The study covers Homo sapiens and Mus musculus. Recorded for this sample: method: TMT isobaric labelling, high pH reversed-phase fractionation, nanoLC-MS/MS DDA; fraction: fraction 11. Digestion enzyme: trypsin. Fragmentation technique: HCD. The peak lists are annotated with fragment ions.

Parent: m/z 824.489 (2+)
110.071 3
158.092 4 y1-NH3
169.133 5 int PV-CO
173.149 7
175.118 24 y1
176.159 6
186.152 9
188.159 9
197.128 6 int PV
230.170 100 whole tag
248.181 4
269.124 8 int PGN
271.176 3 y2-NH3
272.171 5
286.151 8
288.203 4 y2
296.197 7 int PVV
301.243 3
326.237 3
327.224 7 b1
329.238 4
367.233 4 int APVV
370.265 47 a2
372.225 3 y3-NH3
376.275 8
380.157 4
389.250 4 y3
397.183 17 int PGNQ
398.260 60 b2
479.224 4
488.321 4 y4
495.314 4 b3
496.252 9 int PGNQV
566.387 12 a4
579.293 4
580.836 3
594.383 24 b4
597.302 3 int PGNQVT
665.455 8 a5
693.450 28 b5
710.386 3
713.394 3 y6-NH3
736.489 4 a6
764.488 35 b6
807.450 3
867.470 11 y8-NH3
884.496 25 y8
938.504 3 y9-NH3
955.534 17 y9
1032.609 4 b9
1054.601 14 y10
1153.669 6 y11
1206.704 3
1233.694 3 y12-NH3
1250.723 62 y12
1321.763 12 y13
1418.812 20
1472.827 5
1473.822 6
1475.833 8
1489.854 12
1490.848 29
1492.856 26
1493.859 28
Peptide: (tmt)-PAPVVAPGNQVTLR
Assignment confidence: 0.99
Mods: a TMT 6/10/11-plex tag on the N-terminus; Intensity explained: 72%; Bonds covered: 11 of 13; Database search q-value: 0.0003; From protein: Procollagen C-endopeptidase enhancer 1 (Pcolce, Q61398); Position in protein: 116-129; Protein's organism: Mus musculus; Residues whose order the peaks leave open: P7-N9